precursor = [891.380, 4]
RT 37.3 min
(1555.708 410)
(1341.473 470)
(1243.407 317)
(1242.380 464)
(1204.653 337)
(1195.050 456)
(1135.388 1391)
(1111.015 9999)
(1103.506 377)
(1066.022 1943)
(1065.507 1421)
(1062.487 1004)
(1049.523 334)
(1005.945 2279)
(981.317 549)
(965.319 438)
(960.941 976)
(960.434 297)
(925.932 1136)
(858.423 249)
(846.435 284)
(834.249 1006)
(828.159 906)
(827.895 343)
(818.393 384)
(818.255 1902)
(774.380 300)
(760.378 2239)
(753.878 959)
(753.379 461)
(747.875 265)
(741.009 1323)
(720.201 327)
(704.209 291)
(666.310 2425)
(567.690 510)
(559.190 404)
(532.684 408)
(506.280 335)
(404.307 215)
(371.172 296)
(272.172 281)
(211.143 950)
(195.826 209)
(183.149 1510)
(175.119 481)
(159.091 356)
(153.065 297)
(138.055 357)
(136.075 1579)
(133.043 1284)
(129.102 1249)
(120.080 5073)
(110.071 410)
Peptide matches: {"C[Carbamidomethyl]RC[Carbamidomethyl]EDGGFTC[Carbamidomethyl]VPLC[Carbamidomethyl]SEDVRLPSWDC[Carbamidomethyl]PHPR": "90%"}
Mods: carbamidomethylation on C1, carbamidomethylation on C3, carbamidomethylation on C10, carbamidomethylation on C14 and carbamidomethylation on C25
Protein: CCN family member 5 (CCN5, O76076)
Position in protein: 121-149
Organism: Homo sapiens
Neutral mass: 3561.491 Da
Order taken from the database: C1-C10, S15-D17, V18-D24, P26-H27
Fragment annotation:
(1555.708 410) (n/a)
(1341.473 470) (n/a)
(1243.407 317) (b10)
(1242.380 464) (n/a)
(1204.653 337) (n/a)
(1195.050 456) (n/a)
(1135.388 1391) (n/a)
(1111.015 9999) (y18(2+))
(1103.506 377) (n/a)
(1066.022 1943) (n/a)
(1065.507 1421) (n/a)
(1062.487 1004) (y17(2+))
(1049.523 334) (n/a)
(1005.945 2279) (y16(2+))
(981.317 549) (n/a)
(965.319 438) (b8-17)
(960.941 976) (n/a)
(960.434 297) (n/a)
(925.932 1136) (y15(2+))
(858.423 249) (n/a)
(846.435 284) (n/a)
(834.249 1006) (n/a)
(828.159 906) (n/a)
(827.895 343) (n/a)
(818.393 384) (n/a)
(818.255 1902) (b7-17)
(774.380 300) (n/a)
(760.378 2239) (y12(2+))
(753.878 959) (n/a)
(753.379 461) (n/a)
(747.875 265) (n/a)
(741.009 1323) (y18(3+))
(720.201 327) (n/a)
(704.209 291) (b5-17)
(666.310 2425) (y5)
(567.690 510) (n/a)
(559.190 404) (n/a)
(532.684 408) (n/a)
(506.280 335) (y4)
(404.307 215) (n/a)
(371.172 296) (int(PLC[Carbamidomethyl]))
(272.172 281) (y2)
(211.143 950) (int(PL))
(195.826 209) (n/a)
(183.149 1510) (int(PL-28))
(175.119 481) (y1)
(159.091 356) (W immonium)
(153.065 297) (n/a)
(138.055 357) (n/a)
(136.075 1579) (n/a)
(133.043 1284) (a1)
(129.102 1249) (n/a)
(120.080 5073) (F immonium)
(110.071 410) (H immonium)

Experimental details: Species: Homo sapiens. The study characterises the normal human urinary proteome and endogenous peptidome as a reference for biomarker discovery. Urine from six healthy individuals was separated by ultrafiltration into a protein fraction and an endogenous peptide fraction, which were each fractionated and analysed by LC-MS/MS in duplicate injections. Sample conditions: material: urine; clinical group: healthy; extract: protein fraction (ultrafiltration retentate, digested); fraction: fraction 7-9; method: LC-MS/MS, Q Exactive. Peptide fragmentation: HCD.